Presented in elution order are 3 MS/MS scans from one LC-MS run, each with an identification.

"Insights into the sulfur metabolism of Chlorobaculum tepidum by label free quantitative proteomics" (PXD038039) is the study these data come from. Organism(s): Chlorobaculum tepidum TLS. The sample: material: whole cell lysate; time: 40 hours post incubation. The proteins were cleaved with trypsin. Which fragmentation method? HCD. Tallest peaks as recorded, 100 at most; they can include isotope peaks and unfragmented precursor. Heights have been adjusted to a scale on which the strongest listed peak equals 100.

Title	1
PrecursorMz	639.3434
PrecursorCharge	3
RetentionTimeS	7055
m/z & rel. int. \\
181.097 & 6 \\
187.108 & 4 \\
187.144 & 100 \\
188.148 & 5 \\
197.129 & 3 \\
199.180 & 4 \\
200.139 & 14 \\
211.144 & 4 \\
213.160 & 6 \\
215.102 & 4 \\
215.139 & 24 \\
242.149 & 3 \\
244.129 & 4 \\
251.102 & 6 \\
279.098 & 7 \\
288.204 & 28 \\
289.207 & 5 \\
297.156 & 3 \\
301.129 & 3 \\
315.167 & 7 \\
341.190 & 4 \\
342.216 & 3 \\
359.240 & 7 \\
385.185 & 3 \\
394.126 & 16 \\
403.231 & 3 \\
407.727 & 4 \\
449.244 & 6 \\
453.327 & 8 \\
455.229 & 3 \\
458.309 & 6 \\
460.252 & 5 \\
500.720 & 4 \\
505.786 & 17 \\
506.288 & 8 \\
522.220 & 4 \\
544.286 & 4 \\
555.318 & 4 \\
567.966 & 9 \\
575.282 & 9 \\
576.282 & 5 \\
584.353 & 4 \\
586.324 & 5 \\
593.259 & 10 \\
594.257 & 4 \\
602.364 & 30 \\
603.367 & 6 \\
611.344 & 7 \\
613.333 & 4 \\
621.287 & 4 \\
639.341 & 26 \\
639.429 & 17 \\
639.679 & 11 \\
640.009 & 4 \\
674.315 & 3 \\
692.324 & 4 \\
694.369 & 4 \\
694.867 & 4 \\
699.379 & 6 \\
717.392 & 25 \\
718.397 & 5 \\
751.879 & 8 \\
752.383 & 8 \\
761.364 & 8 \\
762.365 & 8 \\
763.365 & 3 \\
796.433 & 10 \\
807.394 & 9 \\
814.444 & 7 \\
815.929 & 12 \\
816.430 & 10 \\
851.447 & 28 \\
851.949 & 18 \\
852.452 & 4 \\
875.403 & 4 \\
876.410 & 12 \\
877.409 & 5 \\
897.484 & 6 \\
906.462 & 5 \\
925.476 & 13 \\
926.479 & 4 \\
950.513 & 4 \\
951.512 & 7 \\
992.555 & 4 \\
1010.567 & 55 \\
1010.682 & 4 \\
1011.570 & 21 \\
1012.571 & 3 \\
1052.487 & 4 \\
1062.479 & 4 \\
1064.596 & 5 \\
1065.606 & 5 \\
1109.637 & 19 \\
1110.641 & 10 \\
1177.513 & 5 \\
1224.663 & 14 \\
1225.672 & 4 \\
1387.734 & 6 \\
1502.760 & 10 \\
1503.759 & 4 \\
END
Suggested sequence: TIAKDYDVLT(-h2o)PDGSVALR [90%]
Chemical formula: C85H138N22O28
Precursor error: +1.7 ppm
Taxon: Chlorobaculum tepidum
Peak assignments: 187.144: a2+ | 1010.567: y10+ | 602.364: y6+ | 288.204: y2+ | 851.447: y16++ | 639.341: p+++ | 717.392: y7+ | 215.139: b2+ | 1011.570: y10+ isotope | 1109.637: y11+ | 851.949: y16++ isotope | 505.786: y10++ | 394.126: int. DYD | 200.139: int. AK | 1224.663: y12+ | 815.929: y15++ | 639.679: p+++ isotope | 816.430: y15++ isotope | 796.433: y8-H2O+ | 1110.641: y11+ isotope | 1502.760: y14+ | 807.394: b7+ | 567.966: y16+++ | 751.879: y14++ | 506.288: y10++ isotope | 752.383: y14++ isotope | 279.098: int. DY | 814.444: y8+ | 359.240: y3+ | 315.167: int. AKD | 213.160: int. VL | 251.102: int. DY-CO | 449.244: y9++ | 603.367: y6+ isotope | 181.097: int. T(-h2o)P | 699.379: y7-H2O+ | 1387.734: y13+ | 897.484: y9+ | 458.309: y4+ | 289.207: y2+ isotope | 188.148: a2+ isotope | 718.397: y7+ isotope | 906.462: b8+ | 1225.672: y12+ isotope | 522.220: int. KDYD | 1503.759: y14+ isotope | 852.452: y16++ 2nd isotope | 584.353: y6-H2O+ | 694.369: y13++ | 244.129: int. KD | 187.108: int. SV | 407.727: y8++ | 215.102: int. DV | 555.318: y11++ | 694.867: y13++ isotope | 544.286: y15+++ | 992.555: y10-H2O+ | 640.009: p+++ 2nd isotope | 197.129: b2-H2O+ | 1012.571: y10+ 2nd isotope | 342.216: y3-NH3+

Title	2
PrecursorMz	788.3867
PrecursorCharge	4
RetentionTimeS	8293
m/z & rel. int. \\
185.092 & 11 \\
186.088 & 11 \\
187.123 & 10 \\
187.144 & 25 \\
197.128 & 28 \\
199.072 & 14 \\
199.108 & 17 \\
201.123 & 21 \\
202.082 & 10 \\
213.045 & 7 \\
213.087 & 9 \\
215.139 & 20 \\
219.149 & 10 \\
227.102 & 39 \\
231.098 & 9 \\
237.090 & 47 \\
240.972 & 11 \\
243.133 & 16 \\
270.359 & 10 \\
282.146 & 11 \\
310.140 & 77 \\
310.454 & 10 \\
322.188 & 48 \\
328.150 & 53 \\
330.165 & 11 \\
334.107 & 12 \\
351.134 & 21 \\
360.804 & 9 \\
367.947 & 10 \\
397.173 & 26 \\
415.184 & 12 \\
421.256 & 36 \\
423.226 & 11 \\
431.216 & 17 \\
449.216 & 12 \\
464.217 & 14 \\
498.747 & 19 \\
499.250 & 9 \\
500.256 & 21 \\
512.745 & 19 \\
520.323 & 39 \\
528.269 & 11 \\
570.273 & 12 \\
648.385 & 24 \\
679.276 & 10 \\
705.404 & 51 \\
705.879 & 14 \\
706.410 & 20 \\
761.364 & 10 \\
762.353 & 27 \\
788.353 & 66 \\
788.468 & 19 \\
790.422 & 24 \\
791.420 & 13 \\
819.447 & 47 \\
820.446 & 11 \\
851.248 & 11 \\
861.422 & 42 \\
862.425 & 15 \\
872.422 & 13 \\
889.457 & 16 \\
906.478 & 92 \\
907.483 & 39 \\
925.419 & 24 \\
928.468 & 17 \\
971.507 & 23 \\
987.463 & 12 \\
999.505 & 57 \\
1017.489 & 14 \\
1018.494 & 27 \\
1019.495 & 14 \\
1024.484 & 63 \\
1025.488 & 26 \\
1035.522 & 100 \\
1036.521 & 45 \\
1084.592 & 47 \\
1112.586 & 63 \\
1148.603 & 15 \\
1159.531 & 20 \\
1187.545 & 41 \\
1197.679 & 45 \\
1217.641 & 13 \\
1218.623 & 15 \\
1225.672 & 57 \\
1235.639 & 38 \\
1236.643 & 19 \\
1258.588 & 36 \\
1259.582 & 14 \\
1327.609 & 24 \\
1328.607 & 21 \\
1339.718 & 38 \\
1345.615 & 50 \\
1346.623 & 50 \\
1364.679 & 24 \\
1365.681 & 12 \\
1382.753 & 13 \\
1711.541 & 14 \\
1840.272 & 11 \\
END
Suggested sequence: VPVAHGEGNYYASPETIESLESNGQVVFR selected as M+1 [99%]
Chemical formula: C139H209N37O47
Taxon: Chlorobaculum tepidum
Peak assignments: 1035.522: y9+ | 906.478: y8+ | 310.140: int. PET-H2O | 1024.484: b10+ | 328.150: int. PET | 705.404: y6+ | 1346.623: b13+ isotope | 1345.615: b13+ | 322.188: y2+ | 819.447: y7+ | 1036.521: y9+ isotope | 861.422: b9+ | 1187.545: b11+ | 520.323: y4+ | 227.102: int. PE | 907.483: y8+ isotope | 1235.639: y11+ | 1258.588: b12+ | 421.256: y3+ | 197.128: b2+ | 1018.494: y9-NH3+ | 1025.488: b10+ isotope | 187.144: int. TI-CO | 1364.679: y12+ | 648.385: y5+ | 1327.609: b13-H2O+ | 201.123: int. SL | 1328.607: b13-H2O+ isotope | 706.410: y6+ isotope | 215.139: int. TI | 1236.643: y11+ isotope | 512.745: b10++ | 431.216: b9++ | 199.108: int. PE-CO | 243.133: int. IE | 889.457: y8-NH3+ | 1148.603: y10+ | 1218.623: y11-NH3+ | 862.425: b9+ isotope | 1017.489: y28+++ | 1259.582: b12+ isotope | 1019.495: y9-NH3+ isotope | 415.184: int. SPET | 1365.681: y12+ isotope | 570.273: int. PETIE | 820.446: y7+ isotope | 330.165: int. IES | 186.088: int. GQ | 185.092: int. SP | 202.082: int. SN | 231.098: int. ET | 213.087: int. ET-H2O

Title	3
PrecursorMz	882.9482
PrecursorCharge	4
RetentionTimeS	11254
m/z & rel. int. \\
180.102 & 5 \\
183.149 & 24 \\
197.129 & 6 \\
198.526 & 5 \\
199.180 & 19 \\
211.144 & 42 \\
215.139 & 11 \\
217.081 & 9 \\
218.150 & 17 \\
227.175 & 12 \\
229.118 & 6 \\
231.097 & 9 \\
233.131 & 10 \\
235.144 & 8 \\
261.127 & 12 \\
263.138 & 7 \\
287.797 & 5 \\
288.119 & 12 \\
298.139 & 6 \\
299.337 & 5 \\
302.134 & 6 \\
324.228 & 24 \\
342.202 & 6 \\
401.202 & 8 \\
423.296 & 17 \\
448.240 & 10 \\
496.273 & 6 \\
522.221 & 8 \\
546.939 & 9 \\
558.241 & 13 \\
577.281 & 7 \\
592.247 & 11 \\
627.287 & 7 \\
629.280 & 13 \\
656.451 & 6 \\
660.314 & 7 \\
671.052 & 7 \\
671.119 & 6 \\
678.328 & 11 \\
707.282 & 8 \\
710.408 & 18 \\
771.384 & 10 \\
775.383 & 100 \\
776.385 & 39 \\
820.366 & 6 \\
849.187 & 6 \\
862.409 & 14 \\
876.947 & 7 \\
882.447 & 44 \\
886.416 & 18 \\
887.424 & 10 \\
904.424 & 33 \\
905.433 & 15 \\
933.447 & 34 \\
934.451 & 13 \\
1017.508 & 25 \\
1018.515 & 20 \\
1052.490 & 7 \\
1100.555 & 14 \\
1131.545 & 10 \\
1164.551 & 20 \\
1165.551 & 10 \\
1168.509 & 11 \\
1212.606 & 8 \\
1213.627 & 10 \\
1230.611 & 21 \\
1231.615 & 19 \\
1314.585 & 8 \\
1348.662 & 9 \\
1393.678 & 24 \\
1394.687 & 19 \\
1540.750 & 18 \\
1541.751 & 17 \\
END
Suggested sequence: LLDYGYHAPTVYFPLIVSEALM(ox)IEPTETEAK selected as M+2 [99%]
Chemical formula: C164H248N34O50S
Taxon: Chlorobaculum tepidum
Peak assignments: 775.383: y7+ | 882.447: p++++ | 211.144: int. PL | 776.385: y7+ isotope | 933.447: b8+ | 904.424: y8+ | 1017.508: y9+ | 1393.678: b12+ | 324.228: int. PLI | 183.149: int. PL-CO | 1230.611: b11+ | 1018.515: y9+ isotope | 1164.551: y10+ | 1394.687: b12+ isotope | 199.180: a2+ | 1231.615: b11+ isotope | 1540.750: b13+ | 886.416: y8-H2O+ | 1541.751: b13+ isotope | 423.296: int. PLIV | 218.150: y2+ | 905.433: y8+ isotope | 862.409: b7+ | 934.451: b8+ isotope | 558.241: int. PTETE | 629.280: int. PTETEA | 261.127: int. LM(ox) | 288.119: int. SEA | 227.175: b2+ | 678.328: y6+ | 1131.545: b10+ | 1213.627: y11-CH4SO+ | 1165.551: y10+ isotope | 233.131: int. LM(ox)-CO | 887.424: y8-H2O+ isotope | 448.240: y4+ | 231.097: int. TE | 217.081: int. SE | 1348.662: y12+ | 235.144: int. VY-CO | 1212.606: b11-H2O+ | 401.202: int. SEAL | 660.314: y6-H2O+ | 577.281: y5+ | 263.138: int. VY | 229.118: int. LD | 342.202: b3+ | 302.134: int. TEA